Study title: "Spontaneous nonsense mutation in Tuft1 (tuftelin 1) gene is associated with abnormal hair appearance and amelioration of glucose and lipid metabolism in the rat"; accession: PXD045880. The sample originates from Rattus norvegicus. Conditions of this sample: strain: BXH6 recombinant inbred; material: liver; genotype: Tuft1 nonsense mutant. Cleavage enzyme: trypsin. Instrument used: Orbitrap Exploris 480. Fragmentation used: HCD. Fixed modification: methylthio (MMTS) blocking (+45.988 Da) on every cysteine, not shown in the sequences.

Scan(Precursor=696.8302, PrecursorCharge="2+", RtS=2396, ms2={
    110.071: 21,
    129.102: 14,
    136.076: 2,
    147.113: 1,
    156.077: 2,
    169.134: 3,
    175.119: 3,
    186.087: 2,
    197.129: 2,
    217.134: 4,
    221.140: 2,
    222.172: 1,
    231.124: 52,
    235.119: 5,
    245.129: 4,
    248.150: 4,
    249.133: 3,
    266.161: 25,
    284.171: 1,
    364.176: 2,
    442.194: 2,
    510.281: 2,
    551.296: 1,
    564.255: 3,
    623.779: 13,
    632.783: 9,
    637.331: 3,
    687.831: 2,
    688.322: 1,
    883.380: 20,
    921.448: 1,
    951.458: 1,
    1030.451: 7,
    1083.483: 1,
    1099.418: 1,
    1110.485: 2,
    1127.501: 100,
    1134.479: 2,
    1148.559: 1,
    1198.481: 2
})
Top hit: KHPFPCPTTYR
Match probability: 99%
Other contenders: none found
Error: -1.4 ppm | Intensity explained: 71% | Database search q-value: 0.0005 | Protein's organism: Rattus norvegicus | Observed mass: 1391.646 Da | Order not fixed by the main ion series: P5-C6, P7-Y10
Fragment annotation: {"y9": 1127.501, "b2": 266.161, "Imm-H": 110.071, "y7": 883.380, "y10-H2O(2+)": 623.779, "y10(2+)": 632.783, "y8": 1030.451, "int HP": 235.119, "int PF-CO": 217.134, "b2-H2O": 248.150, "int PF": 245.129, "b2-NH3": 249.133, "y9(2+)": 564.255, "y5": 637.331, "y1": 175.119, "y7(2+)": 442.194, "b4": 510.281, "Imm-Y": 136.076, "precursor-H2O(2+)": 687.831, "y9-NH3": 1110.485, "precursor-NH3(2+)": 688.322}